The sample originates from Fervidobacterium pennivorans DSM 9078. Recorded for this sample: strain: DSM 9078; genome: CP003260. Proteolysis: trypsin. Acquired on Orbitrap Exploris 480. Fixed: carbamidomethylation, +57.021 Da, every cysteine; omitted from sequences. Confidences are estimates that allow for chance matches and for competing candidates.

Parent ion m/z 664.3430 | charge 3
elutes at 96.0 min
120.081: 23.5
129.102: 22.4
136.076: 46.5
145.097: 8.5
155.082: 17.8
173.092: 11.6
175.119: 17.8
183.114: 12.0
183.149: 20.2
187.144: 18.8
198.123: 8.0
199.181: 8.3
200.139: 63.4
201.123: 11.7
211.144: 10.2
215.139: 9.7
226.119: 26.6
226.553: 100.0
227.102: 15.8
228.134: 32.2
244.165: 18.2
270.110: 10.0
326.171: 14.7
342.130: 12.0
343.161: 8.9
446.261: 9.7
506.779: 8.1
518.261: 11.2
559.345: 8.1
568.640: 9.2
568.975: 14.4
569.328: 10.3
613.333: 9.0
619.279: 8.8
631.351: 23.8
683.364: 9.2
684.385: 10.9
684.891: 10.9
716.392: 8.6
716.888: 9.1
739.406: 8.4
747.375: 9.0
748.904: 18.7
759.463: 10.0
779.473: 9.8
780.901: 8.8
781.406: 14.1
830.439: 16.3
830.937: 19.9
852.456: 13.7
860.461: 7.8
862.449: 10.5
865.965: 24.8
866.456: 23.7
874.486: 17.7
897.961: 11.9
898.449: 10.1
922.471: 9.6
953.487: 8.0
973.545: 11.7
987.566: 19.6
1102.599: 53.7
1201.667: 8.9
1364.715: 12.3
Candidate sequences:
1. ATDPEIYEVLLKEWER (confidence 99%)
Monoisotopic mass: 1990.0048 Da
Error: +1.2 ppm
Bond coverage: 10 of 15
Protein: Serine hydroxymethyltransferase (glyA, H9UAC1)
Residues: 7-22
Peak annotations:
120.081: 23.5 (unassigned)
129.102: 22.4 (unassigned)
136.076: 46.5 (immonium Y)
145.097: 8.5 (a2)
155.082: 17.8 (b2-H2O)
173.092: 11.6 (b2)
175.119: 17.8 (y1)
183.114: 12.0 (unassigned)
183.149: 20.2 (unassigned)
187.144: 18.8 (unassigned)
198.123: 8.0 (unassigned)
199.181: 8.3 (unassigned)
200.139: 63.4 (unassigned)
201.123: 11.7 (unassigned)
211.144: 10.2 (unassigned)
215.139: 9.7 (unassigned)
226.119: 26.6 (unassigned)
226.553: 100.0 (unassigned)
227.102: 15.8 (unassigned)
228.134: 32.2 (unassigned)
244.165: 18.2 (unassigned)
270.110: 10.0 (b3-H2O)
326.171: 14.7 (unassigned)
342.130: 12.0 (unassigned)
343.161: 8.9 (unassigned)
446.261: 9.7 (unassigned)
506.779: 8.1 (unassigned)
518.261: 11.2 (unassigned)
559.345: 8.1 (unassigned)
568.640: 9.2 (y13(3+))
568.975: 14.4 (y13(3+) isotope)
569.328: 10.3 (unassigned)
613.333: 9.0 (unassigned)
619.279: 8.8 (y4)
631.351: 23.8 (unassigned)
683.364: 9.2 (unassigned)
684.385: 10.9 (unassigned)
684.891: 10.9 (unassigned)
716.392: 8.6 (unassigned)
716.888: 9.1 (unassigned)
739.406: 8.4 (y11(2+))
747.375: 9.0 (y5)
748.904: 18.7 (unassigned)
759.463: 10.0 (unassigned)
779.473: 9.8 (unassigned)
780.901: 8.8 (unassigned)
781.406: 14.1 (unassigned)
830.439: 16.3 (unassigned)
830.937: 19.9 (unassigned)
852.456: 13.7 (y13(2+))
860.461: 7.8 (y6)
862.449: 10.5 (unassigned)
865.965: 24.8 (unassigned)
866.456: 23.7 (unassigned)
874.486: 17.7 (unassigned)
897.961: 11.9 (unassigned)
898.449: 10.1 (unassigned)
922.471: 9.6 (unassigned)
953.487: 8.0 (unassigned)
973.545: 11.7 (y7)
987.566: 19.6 (unassigned)
1102.599: 53.7 (unassigned)
1201.667: 8.9 (y9)
1364.715: 12.3 (y10)